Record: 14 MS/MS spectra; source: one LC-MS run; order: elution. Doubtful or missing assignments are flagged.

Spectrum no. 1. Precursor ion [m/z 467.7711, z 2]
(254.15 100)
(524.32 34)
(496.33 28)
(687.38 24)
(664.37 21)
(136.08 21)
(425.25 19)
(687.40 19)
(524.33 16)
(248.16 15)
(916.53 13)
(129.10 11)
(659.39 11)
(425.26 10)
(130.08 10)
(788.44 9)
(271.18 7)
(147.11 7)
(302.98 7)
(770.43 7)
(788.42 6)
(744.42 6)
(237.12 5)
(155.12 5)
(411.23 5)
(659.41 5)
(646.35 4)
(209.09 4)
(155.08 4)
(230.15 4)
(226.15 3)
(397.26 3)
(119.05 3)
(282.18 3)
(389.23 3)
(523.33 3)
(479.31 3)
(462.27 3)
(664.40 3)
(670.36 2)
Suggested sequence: no reliable match

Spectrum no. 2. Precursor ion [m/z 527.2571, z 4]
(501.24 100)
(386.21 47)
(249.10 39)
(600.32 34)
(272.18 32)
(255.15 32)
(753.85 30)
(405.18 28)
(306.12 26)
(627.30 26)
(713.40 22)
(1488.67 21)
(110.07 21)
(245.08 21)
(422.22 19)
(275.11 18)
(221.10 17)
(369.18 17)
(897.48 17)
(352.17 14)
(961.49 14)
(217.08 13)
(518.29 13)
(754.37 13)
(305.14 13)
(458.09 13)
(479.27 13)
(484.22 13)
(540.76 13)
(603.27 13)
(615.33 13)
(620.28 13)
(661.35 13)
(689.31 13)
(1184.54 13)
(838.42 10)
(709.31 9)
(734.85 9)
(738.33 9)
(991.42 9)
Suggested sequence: QHGVTDEQLHTM[+15.9949]LVDNPR
Posterior probability: 0.90
Formula: C87H140N28O31S
Share of listed intensity explained: 49%
Peak identities: 110.07 imm H, 217.08 int TD, 245.08 int DE, 255.15 y2-NH3, 305.14 b3-H2O, 306.12 b3-NH3, 386.21 y3, 422.22 b4, 484.22 y4-NH3, 501.24 y4, 620.28 b6-H2O, 713.40 y6, 753.85 b13²⁺, 897.48 y8-CH4SO, 961.49 y8

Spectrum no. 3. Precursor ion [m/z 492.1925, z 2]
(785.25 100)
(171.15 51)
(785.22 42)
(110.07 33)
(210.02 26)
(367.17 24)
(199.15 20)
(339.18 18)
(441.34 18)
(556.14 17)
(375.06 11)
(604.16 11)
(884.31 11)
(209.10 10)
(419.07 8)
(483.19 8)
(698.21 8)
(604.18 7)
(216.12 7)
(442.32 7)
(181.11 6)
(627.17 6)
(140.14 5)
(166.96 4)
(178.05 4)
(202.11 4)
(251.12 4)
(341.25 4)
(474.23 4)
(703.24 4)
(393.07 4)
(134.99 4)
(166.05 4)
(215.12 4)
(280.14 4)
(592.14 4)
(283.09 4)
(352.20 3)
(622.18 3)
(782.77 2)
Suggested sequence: no peptide assigned

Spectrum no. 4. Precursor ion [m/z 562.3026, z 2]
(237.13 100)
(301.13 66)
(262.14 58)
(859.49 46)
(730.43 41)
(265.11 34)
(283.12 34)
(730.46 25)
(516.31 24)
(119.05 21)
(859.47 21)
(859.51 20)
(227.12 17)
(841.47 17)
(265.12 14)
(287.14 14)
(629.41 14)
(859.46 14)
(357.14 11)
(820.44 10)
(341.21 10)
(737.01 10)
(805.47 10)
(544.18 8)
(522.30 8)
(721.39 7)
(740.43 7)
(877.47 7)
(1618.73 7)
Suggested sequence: TYETILVER
Posterior probability: 0.90
Formula: C50H82N12O17
Share of listed intensity explained: 40%
Peak identities: 237.13 a2, 265.12 b2, 287.14 y2-NH3, 516.31 y4, 629.41 y5, 721.39 b6, 730.46 y6, 820.44 b7, 841.47 y7-H2O, 859.49 y7

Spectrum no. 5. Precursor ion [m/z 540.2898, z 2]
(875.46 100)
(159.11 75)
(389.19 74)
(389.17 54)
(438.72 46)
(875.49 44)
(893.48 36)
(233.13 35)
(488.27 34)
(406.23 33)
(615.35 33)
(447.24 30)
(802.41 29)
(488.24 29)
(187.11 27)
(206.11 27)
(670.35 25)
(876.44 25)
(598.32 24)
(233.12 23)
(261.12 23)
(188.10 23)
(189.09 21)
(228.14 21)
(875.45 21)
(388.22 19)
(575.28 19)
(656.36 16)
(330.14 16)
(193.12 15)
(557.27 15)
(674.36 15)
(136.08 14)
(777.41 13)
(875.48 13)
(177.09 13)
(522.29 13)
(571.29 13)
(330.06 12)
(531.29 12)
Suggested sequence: none found

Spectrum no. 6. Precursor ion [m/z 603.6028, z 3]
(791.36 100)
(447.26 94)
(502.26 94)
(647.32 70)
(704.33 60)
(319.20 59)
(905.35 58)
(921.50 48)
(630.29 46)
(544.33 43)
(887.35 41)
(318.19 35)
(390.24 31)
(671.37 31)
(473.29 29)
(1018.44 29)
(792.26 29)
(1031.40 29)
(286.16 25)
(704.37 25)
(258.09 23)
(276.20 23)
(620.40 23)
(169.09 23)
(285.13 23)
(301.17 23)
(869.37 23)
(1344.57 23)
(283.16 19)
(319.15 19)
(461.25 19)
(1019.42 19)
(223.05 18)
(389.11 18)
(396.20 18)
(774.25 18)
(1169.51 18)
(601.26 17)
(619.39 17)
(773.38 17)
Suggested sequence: no reliable match

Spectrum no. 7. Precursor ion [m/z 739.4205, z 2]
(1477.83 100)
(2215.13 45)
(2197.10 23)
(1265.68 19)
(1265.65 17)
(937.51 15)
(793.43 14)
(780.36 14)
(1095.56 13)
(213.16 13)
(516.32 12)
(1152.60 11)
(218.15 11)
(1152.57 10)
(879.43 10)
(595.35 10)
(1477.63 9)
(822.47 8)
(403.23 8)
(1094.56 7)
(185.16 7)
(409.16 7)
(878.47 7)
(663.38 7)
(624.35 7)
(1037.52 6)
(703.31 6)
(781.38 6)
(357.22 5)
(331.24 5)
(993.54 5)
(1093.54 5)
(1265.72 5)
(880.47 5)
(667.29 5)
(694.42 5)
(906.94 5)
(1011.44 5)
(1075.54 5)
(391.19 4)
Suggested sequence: LVLGSADGAVYTLAK
Posterior probability: 0.98
Formula: C67H112N16O21
Share of listed intensity explained: 48%
Peak identities: 213.16 b2, 218.15 y2, 331.24 y3, 357.22 int VLGS, 403.23 y8-NH3²⁺, 595.35 y5, 624.35 y13-H2O²⁺, 694.42 y6, 822.47 y8, 937.51 y9, 1095.56 y11, 1152.60 y12, 1265.68 y13, 1477.83 precursor

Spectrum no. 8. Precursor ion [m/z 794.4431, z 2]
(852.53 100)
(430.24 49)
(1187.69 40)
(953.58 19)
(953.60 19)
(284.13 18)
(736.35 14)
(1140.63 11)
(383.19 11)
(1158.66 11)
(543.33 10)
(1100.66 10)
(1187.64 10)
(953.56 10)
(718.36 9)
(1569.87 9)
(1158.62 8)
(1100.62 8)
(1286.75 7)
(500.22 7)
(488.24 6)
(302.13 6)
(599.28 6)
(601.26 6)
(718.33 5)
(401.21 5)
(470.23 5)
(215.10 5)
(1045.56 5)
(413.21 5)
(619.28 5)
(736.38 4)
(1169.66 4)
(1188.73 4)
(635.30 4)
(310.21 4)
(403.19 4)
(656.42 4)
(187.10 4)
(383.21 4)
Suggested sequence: DVSVSFTPVLIPASR
Posterior probability: 0.99
Formula: C72H118N18O22
Share of listed intensity explained: 77%
Peak identities: 187.10 a2, 215.10 b2, 284.13 b3-H2O, 302.13 b3, 310.21 int PVL, 383.19 b4-H2O, 401.21 b4, 413.21 y4-NH3, 430.24 y4, 470.23 b5-H2O, 488.24 b5, 543.33 y5, 635.30 b6, 656.42 y6, 718.33 b7-H2O, 736.35 b7, 852.53 y8, 953.58 y9, 1045.56 b10, 1100.66 y10, 1140.63 b11-H2O, 1158.66 b11, 1169.66 y11-H2O, 1187.69 y11, 1286.75 y12

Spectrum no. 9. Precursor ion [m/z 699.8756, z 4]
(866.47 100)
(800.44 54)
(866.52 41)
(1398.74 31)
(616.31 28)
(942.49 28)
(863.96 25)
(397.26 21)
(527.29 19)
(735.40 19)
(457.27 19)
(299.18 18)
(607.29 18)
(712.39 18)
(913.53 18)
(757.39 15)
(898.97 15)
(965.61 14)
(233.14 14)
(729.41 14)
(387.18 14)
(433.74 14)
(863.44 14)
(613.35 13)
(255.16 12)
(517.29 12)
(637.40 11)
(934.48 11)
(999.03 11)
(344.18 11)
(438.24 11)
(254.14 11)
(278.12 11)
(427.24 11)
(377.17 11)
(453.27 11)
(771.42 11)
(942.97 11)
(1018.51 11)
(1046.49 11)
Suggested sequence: GLM[+15.9949]NIALAISAQQVNYNLPGVSEHLK
Posterior probability: 0.90
Formula: C123H202N34O38S
Share of listed intensity explained: 53%
Peak identities: 397.26 y3, 433.74 y8²⁺, 607.29 int PGVSEH, 616.31 b6, 712.39 y6, 729.41 b7, 735.40 y13²⁺, 800.44 b8, 863.44 y15²⁺, 866.47 y8, 898.97 y16²⁺, 913.53 b9, 942.49 y17²⁺, 999.03 y18²⁺, 1398.74 precursor²⁺

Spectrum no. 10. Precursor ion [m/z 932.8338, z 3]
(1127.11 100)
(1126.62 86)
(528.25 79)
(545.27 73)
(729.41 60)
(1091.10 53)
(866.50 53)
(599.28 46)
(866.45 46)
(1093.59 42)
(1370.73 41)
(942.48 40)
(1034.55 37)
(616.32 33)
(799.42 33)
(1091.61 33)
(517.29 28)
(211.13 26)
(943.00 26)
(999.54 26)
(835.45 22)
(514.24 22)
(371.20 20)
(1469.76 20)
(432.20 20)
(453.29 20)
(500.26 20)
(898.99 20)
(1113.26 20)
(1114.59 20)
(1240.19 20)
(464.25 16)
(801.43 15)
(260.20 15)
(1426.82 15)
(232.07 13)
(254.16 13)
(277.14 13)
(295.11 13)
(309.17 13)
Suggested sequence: GLM[+15.9949]NIALAISAQQVNYNLPGVSEHLK
Posterior probability: 0.90
Formula: C123H202N34O38S
Share of listed intensity explained: 55%
Peak identities: 260.20 y2, 432.20 b4, 528.25 b5-NH3, 545.27 b5, 599.28 b6-NH3, 616.32 b6, 729.41 b7, 799.42 y14²⁺, 898.99 y16²⁺, 942.48 y17²⁺, 1034.55 y19²⁺, 1091.10 y20²⁺, 1093.59 y10, 1126.62 y21²⁺, 1240.19 y23²⁺, 1370.73 y12, 1469.76 y13

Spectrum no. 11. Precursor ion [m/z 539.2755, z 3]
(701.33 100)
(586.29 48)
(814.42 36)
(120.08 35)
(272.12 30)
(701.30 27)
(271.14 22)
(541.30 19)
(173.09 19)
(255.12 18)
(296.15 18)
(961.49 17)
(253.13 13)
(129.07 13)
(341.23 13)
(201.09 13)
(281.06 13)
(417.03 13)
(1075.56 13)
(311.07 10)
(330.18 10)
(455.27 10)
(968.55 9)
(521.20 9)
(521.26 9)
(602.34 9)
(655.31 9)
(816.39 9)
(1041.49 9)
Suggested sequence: AEAIGVNFIDTYFR
Posterior probability: 0.90
Formula: C75H110N18O22
Share of listed intensity explained: 56%
Peak identities: 120.08 imm F, 173.09 a2, 201.09 b2, 272.12 b3, 541.30 b6, 586.29 y4, 701.33 y5, 814.42 y6, 961.49 y7

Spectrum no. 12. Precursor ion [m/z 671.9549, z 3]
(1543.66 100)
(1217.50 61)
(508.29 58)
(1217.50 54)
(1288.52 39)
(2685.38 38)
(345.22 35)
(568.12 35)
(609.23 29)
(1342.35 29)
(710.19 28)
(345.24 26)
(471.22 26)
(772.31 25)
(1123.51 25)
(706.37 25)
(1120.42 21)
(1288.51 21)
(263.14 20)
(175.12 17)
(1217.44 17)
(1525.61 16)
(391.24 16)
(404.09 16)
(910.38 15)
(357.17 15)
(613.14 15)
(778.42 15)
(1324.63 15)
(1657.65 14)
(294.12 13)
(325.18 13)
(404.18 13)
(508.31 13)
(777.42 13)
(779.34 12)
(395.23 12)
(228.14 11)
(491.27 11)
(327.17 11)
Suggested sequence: unidentified

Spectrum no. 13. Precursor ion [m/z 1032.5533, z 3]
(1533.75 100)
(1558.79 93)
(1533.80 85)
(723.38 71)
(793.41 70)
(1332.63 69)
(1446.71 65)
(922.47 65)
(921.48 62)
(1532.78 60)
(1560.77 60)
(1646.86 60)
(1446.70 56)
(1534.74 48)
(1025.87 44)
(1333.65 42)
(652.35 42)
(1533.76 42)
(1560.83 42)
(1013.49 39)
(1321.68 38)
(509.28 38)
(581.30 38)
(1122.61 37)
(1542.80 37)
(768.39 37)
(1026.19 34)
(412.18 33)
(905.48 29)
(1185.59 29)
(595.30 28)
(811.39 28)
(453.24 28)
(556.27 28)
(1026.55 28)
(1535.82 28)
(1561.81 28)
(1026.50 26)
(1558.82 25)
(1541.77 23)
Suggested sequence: unknown

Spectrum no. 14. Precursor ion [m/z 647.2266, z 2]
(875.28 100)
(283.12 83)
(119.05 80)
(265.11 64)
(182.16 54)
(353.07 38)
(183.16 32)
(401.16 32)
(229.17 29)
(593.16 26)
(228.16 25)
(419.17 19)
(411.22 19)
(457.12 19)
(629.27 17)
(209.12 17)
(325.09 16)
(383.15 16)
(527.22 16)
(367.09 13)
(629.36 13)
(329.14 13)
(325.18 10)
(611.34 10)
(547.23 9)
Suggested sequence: no peptide assigned

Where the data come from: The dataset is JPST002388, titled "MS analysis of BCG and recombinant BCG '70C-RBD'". Conditions of this sample: organism: Mycobacterium bovis BCG; medium: Sauton medium; extract: SDS-PAGE gel band, in-gel trypsin digest. The protease here was trypsin. Data acquired on TripleTOF 5600.